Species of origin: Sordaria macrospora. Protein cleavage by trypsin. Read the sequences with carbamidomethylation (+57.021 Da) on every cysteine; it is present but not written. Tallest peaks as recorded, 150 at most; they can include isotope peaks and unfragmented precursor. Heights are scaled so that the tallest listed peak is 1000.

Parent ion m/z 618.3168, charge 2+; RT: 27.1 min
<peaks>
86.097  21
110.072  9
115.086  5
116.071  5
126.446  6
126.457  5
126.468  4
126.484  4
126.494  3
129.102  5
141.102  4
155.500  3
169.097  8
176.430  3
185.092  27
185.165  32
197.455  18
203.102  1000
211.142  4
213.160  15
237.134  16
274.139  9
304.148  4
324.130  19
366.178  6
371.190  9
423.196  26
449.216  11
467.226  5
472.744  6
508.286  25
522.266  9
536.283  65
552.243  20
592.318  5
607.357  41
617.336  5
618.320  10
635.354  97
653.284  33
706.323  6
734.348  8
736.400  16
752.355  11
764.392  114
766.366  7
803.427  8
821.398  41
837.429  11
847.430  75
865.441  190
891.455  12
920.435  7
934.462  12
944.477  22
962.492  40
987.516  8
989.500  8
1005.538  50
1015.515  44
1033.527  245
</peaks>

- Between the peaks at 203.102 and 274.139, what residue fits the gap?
  The residue mass of alanine (A) is 71.037, which matches the gap of 71.037.

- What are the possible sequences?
    LVGEHVETPAPS (prob. 99%)

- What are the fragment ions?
  m/z 86.097: L/I immonium
m/z 110.072: H immonium
m/z 141.102: int(PA-CO)
m/z 169.097: int(PA)
m/z 185.092: y2-H2O
m/z 185.165: a2
m/z 203.102: y2
m/z 213.160: b2
m/z 237.134: int(HV)
m/z 274.139: y3
m/z 324.130: int(GEH)
m/z 366.178: int(EHV)
m/z 371.190: y4
m/z 423.196: int(VGEH)
m/z 467.226: int(HVET)
m/z 472.744: b9-H2O(2+)
m/z 508.286: a5
m/z 536.283: b5
m/z 607.357: a6
m/z 618.320: prec(2+)
m/z 635.354: b6
m/z 736.400: a7
m/z 764.392: b7
m/z 847.430: b8-H2O
m/z 865.441: b8
m/z 944.477: b9-H2O
m/z 962.492: b9
m/z 1005.538: a10
m/z 1015.515: b10-H2O
m/z 1033.527: b10

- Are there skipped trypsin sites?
  Zero missed sites.

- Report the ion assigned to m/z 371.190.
  The peak at m/z 371.190 is the ion y4, which here means the last 4 residues (PAPS), charge 1+.

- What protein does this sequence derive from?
  Copper acquisition factor BIM1-like domain-containing protein (SMACR_08026, A0A8S8ZWC9), residues 178 to 189.